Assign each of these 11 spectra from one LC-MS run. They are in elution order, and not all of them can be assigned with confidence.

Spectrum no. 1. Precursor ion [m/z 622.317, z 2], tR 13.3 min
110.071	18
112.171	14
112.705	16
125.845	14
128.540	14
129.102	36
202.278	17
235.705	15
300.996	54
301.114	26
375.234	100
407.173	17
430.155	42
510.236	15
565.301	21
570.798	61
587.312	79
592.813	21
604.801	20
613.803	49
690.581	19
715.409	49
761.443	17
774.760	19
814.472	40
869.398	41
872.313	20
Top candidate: NGEEVKPDK(lac)R (prob. 90%)
Interpreted peaks:
301.114 b3
375.234 y2
430.155 b4
565.301 y9++
587.312 y4
613.803 precursor-NH3++
715.409 y5
814.472 y6
869.398 b8

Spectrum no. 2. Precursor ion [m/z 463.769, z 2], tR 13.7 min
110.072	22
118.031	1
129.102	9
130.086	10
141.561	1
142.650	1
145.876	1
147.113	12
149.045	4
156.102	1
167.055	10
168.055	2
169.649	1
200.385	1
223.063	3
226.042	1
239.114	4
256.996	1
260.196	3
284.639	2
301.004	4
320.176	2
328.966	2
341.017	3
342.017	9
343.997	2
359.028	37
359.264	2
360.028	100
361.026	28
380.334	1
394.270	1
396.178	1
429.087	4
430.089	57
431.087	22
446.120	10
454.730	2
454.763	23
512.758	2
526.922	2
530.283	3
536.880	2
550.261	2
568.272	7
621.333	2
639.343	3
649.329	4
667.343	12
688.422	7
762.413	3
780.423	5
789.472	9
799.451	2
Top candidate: HTK(lac)EVLK (prob. 85%); or something unlisted (prob. 15%)
Interpreted peaks:
110.072 H immonium
129.102 y1-H2O
130.086 y1-NH3
147.113 y1
239.114 b2
260.196 y2
284.639 b4++
359.264 y3
454.763 precursor-H2O++
530.283 int(TK(lac)EV)
550.261 b4-H2O
568.272 b4
639.343 a5
649.329 b5-H2O
667.343 b5
688.422 y5
762.413 b6-H2O
780.423 b6
789.472 y6

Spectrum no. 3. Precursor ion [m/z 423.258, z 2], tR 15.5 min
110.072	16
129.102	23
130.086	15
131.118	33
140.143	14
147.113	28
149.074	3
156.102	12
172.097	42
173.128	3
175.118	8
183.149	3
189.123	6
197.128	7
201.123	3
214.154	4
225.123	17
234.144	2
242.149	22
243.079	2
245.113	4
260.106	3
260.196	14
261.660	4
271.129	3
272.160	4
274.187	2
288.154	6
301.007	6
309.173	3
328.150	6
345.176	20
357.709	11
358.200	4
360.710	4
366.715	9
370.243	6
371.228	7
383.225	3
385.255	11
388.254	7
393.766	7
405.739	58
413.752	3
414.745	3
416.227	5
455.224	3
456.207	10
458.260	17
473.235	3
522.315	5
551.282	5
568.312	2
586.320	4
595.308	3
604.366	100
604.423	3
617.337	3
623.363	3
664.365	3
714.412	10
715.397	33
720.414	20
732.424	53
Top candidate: LQSEKLK (prob. 60%); or something unlisted (prob. 40%)
Interpreted peaks:
129.102 y1-H2O
130.086 y1-NH3
147.113 y1
214.154 a2
225.123 b2-NH3
242.149 b2
260.196 y2
345.176 int(SEK)
357.709 y6-H2O++
358.200 y6-NH3++
366.715 y6++
371.228 int(EKL)
414.745 precursor-NH3++
458.260 int(SEKL)
473.235 int(QSEK)
568.312 b5-H2O
586.320 b5
604.366 y5
714.412 y6-H2O
715.397 y6-NH3
732.424 y6

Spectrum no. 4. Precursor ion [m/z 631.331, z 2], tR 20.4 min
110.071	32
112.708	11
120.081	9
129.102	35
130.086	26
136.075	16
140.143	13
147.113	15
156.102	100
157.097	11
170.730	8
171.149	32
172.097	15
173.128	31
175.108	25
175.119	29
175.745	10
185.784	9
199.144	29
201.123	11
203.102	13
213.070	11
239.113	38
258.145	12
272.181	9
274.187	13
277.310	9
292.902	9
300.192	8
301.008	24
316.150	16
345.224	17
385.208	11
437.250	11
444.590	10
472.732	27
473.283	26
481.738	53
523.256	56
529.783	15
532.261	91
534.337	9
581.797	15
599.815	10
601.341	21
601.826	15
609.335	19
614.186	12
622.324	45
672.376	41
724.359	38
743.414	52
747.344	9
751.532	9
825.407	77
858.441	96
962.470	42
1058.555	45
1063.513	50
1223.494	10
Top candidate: VVTHTDFK(lac)SR (prob. 90%)
Interpreted peaks:
110.071 H immonium
120.081 F immonium
171.149 a2
173.128 int(VT-CO)
175.119 y1
199.144 b2
201.123 int(VT)
239.113 int(TH)
300.192 b3
437.250 b4
472.732 y7-H2O++
481.738 y7++
523.256 y8-H2O++
532.261 y8++
581.797 y9++
609.335 y4
622.324 precursor-H2O++
724.359 y5
825.407 y6
962.470 y7
1063.513 y8

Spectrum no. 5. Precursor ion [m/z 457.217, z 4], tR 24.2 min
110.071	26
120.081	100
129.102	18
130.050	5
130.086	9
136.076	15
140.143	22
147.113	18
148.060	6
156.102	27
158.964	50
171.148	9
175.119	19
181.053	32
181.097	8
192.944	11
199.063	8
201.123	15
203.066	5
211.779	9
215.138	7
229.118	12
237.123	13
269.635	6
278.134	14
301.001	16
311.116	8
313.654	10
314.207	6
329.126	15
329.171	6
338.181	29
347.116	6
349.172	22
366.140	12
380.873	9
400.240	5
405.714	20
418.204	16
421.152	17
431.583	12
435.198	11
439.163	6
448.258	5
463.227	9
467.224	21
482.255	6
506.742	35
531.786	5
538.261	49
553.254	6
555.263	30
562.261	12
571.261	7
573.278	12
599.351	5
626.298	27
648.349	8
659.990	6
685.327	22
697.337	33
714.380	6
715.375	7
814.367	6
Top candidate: K(lac)HEAFESDLAAHQDR (prob. 90%)
Interpreted peaks:
110.071 H immonium
120.081 F immonium
175.119 y1
203.066 int(SD)
229.118 b5+++
269.635 b4++
278.134 y4++
313.654 y5++
338.181 b2
349.172 y6++
405.714 y7++
418.204 y3
463.227 y8++
467.224 b3
506.742 y9++
538.261 b4
555.263 y4
562.261 y10-H2O++
571.261 y10++
626.298 y5
685.327 b5
697.337 y6
814.367 b6

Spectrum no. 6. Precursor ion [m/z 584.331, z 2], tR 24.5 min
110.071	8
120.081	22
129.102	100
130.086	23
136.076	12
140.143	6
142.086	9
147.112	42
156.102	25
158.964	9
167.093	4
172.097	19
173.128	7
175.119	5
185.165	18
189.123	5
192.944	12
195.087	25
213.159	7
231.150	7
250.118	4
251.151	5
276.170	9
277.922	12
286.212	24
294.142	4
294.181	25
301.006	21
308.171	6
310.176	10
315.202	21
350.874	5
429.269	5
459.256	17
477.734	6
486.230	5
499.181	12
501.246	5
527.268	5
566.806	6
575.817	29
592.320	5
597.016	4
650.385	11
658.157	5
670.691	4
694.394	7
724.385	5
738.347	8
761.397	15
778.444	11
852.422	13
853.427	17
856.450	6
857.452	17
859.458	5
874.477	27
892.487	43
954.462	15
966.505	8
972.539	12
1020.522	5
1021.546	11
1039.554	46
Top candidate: KFNQGK(cm)IFK (prob. 75%); or something unlisted (prob. 25%)
Interpreted peaks:
120.081 F immonium
129.102 y1-H2O
130.086 y1-NH3
147.112 y1
276.170 b2
294.181 y2
486.230 int(NQGK(cm))
501.246 b4-NH3
575.817 precursor-NH3++
650.385 y5
761.397 b6
778.444 y6
857.452 b7-NH3
874.477 b7
892.487 y7
1021.546 b8
1039.554 y8

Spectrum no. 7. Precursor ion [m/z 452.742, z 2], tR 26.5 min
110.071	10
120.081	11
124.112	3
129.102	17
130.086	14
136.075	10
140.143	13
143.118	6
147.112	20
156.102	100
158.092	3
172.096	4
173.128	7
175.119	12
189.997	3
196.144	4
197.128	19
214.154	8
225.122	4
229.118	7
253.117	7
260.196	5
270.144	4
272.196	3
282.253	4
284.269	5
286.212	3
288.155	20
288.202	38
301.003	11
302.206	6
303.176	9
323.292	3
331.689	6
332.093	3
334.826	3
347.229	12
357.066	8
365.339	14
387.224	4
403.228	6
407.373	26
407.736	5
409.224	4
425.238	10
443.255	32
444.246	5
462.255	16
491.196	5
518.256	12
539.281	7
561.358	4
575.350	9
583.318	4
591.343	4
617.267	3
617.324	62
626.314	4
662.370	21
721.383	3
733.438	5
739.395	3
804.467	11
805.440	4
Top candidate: SK(lac)VDDLR (prob. 90%)
Interpreted peaks:
158.092 y1-NH3
175.119 y1
270.144 b2-H2O
288.155 b2
288.202 y2
387.224 b3
403.228 y3
409.224 y6++
518.256 y4
617.324 y5

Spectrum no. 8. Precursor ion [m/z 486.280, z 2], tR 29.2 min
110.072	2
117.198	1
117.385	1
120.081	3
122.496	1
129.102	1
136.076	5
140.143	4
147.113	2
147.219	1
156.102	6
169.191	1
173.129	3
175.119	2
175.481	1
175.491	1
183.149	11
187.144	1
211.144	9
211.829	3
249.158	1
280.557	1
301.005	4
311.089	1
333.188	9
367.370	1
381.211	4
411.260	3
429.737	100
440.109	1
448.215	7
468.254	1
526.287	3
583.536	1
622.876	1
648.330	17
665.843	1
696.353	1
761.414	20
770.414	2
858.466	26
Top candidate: IPLK(lac)DGTR (prob. 90%)
Interpreted peaks:
175.119 y1
183.149 a2
211.144 b2
333.188 y3
381.211 y6++
411.260 int(PLK(lac))
429.737 y7++
448.215 y4
526.287 int(PLK(lac)D)
648.330 y5
761.414 y6
858.466 y7

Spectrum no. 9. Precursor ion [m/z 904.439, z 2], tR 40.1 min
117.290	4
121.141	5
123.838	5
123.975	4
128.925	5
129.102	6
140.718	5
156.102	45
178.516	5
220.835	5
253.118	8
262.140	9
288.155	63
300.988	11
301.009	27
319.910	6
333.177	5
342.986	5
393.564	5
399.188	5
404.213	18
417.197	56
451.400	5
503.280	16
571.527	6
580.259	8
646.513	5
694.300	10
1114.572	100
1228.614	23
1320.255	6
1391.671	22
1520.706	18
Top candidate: SK(lac)EYNPDTNALVAADK (prob. 90%)
Interpreted peaks:
129.102 y1-H2O
262.140 y2
288.155 b2
333.177 y3
399.188 b3-H2O
404.213 y4
417.197 b3
503.280 y5
580.259 b4
694.300 b5
1114.572 y11
1228.614 y12
1391.671 y13
1520.706 y14

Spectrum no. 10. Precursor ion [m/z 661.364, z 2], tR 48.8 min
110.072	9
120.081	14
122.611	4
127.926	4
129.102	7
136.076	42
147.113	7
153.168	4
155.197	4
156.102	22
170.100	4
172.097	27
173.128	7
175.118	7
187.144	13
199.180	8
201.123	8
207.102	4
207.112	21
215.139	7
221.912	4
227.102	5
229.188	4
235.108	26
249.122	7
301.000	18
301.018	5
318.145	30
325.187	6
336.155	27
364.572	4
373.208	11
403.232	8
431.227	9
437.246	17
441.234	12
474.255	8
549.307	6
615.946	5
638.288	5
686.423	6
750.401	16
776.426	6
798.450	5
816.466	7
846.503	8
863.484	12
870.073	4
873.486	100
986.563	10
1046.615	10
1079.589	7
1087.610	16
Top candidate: YATLPNIMK(lac)AK (prob. 90%)
Interpreted peaks:
129.102 y1-H2O
136.076 Y immonium
147.113 y1
187.144 int(TL-CO)
201.123 y2-NH3
207.112 a2
215.139 int(TL)
235.108 b2
318.145 b3-H2O
325.187 int(LPN)
336.155 b3
431.227 b4-H2O
437.246 y7++
549.307 y4
776.426 y6
873.486 y7
986.563 y8
1087.610 y9

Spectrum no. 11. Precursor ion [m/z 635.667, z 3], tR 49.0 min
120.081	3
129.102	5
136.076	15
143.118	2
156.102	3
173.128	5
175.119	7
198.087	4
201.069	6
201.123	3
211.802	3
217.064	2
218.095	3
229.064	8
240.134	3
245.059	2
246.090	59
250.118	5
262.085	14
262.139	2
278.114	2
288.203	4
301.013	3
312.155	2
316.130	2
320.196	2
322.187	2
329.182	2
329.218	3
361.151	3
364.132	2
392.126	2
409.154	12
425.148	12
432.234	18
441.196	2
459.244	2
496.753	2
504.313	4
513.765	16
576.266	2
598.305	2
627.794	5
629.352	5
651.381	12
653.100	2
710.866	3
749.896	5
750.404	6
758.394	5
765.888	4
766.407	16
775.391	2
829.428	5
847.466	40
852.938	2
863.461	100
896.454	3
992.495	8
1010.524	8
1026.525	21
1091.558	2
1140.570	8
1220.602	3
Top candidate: LSGVQK(lac)EVYAEGLHFR (prob. 75%); or something unlisted (prob. 25%)
Interpreted peaks:
120.081 F immonium
136.076 Y immonium
173.128 a2
175.119 y1
201.123 b2
240.134 b3-H2O
322.187 y2
459.244 y3
496.753 y8++
629.352 y5
710.866 y11++
758.394 y6
765.888 y12-H2O++
829.428 y7
852.938 y14++
896.454 y15++
992.495 y8
1091.558 y9
1220.602 y10

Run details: Derived from Frankliniella sp. BIOUG14947-G11. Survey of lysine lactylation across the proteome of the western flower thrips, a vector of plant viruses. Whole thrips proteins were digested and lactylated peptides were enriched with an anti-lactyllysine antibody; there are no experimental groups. Whole thrips ground in liquid nitrogen, urea lysis, TCA precipitation, trypsin digestion, anti-L-lactyllysine antibody immunoaffinity enrichment; nanoLC reversed-phase C18, 60 min gradient, Orbitrap data-dependent MS/MS (HCD). Conditions of this sample: material: whole insect; extract: anti-lactyllysine immunoaffinity enrichment. Protease: trypsin. Fragmentation by HCD; spectra measured on Q Exactive HF.